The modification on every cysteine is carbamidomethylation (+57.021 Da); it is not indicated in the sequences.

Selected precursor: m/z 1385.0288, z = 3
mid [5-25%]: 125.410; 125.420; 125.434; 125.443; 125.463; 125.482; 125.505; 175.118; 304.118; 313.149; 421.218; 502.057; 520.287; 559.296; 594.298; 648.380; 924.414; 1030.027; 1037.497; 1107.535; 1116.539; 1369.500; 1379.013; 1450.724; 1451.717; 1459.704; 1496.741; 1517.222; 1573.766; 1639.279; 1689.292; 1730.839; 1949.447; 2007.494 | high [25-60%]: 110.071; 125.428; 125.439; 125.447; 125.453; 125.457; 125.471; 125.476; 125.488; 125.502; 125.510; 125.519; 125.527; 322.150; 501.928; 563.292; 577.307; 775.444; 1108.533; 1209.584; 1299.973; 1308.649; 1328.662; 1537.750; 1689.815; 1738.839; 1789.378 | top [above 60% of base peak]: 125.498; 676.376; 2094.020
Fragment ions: immonium H = 110.071; y1 = 175.118; internal PTN = 313.149; internal PSH = 322.150; internal PSHV = 421.218; internal PSHVV = 520.287; b6-H2O = 559.296; internal PTNLH = 563.292; b6 = 577.307; y5 = 594.298; a7 = 648.380; b7 = 676.376; b8 = 775.444; y8 = 924.414; b19++ = 1030.027; y9 = 1037.497; y21-NH3++ = 1107.535; y10 = 1108.533; y11 = 1209.584; y12 = 1308.649; y25++ = 1328.662; p-NH3+++ = 1379.013; y14 = 1450.724; y14 M+1 = 1451.717; b14 = 1496.741; y15 = 1537.750; y32++ = 1738.839; y20 = 2094.020
Putative peptide: AALPSHVVTMLDNFPTNLHPMSQLSAAVTALNSESNFAR with an M+1 precursor, 75%; AALPSHVVTMLDN(deam)FPTNLHPMSQLSAAVTALNSESNFAR, 5%; AALPSHVVTMLDNFPTNLHPMSQ(deam)LSAAVTALNSESNFAR, 5%
Taxon: Homo sapiens

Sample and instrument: The sample was taken from Homo sapiens. Sample details: material: Burkitt lymphoma cells; extract: whole proteome; method: Q Exactive LC-MS/MS. The protein sample was treated with trypsin for digestion. MS2 fragmentation method: HCD.